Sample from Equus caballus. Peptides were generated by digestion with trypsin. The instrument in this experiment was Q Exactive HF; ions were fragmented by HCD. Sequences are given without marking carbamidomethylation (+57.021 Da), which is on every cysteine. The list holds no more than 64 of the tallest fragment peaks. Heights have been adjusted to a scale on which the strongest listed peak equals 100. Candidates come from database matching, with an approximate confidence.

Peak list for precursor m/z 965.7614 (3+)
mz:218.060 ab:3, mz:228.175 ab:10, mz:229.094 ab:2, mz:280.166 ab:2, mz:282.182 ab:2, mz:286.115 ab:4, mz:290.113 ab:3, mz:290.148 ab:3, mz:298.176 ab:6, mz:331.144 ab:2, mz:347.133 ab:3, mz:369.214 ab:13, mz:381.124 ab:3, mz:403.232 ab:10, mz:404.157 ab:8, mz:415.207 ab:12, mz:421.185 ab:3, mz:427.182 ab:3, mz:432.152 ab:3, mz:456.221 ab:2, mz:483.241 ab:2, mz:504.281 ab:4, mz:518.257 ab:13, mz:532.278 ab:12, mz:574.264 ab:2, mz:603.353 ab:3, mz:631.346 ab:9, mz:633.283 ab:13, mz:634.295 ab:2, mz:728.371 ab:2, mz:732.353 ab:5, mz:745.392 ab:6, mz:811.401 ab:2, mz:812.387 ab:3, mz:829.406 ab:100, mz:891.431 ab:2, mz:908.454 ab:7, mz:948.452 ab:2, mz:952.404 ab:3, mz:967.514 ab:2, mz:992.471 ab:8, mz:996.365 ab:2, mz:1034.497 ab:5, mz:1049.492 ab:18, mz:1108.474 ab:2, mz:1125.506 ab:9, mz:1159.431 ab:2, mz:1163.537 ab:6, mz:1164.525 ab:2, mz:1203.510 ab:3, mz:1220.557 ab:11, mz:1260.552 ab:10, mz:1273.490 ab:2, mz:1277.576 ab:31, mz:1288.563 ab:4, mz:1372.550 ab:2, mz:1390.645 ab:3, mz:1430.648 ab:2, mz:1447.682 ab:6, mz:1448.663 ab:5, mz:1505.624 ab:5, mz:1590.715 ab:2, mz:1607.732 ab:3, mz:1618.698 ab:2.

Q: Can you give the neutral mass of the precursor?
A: Subtract 1.00728 from the m/z and multiply the result by 3: 2894.262 Da.

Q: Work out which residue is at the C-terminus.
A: Residue: arginine (R).

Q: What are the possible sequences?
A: SPIAYVNYGCYCGLGGNGYPVDDIDR
Reliability: 99%

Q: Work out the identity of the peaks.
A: 218.06 (GC internal) | 229.09 (GGN internal) | 280.17 (b3-H2O) | 282.18 (PIA internal) | 286.12 (GGNG internal) | 290.15 (y2) | 298.18 (b3) | 331.14 (CGL internal) | 369.21 (b4) | 381.12 (YGC internal) | 403.23 (y3) | 415.21 (y7++) | 427.18 (PVDD internal) | 504.28 (a5) | 518.26 (y4) | 532.28 (b5) | 603.35 (a6) | 631.35 (b6) | 633.28 (y5) | 732.35 (y6) | 745.39 (b7) | 811.40 (y7-H2O) | 812.39 (y7-NH3) | 829.41 (y7) | 891.43 (b8-NH3) | 908.45 (b8) | 948.45 (b9-NH3) | 992.47 (y8) | 1049.49 (y9) | 1108.47 (b10-NH3) | 1125.51 (b10) | 1163.54 (y10) | 1220.56 (y11) | 1260.55 (y12-NH3) | 1277.58 (y12) | 1288.56 (b11) | 1430.65 (y14-NH3) | 1447.68 (y14) | 1505.62 (b13) | 1590.72 (a14) | 1618.70 (b14)

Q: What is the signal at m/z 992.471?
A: The peak at m/z 992.471 comes from y8, that is, the last 8 residues (YPVDDIDR), charge 1+.

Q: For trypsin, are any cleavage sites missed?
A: No missed cleavages.

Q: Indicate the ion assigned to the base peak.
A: The signal at m/z 829.406 corresponds to y7, namely the last 7 residues (PVDDIDR), charge 1+.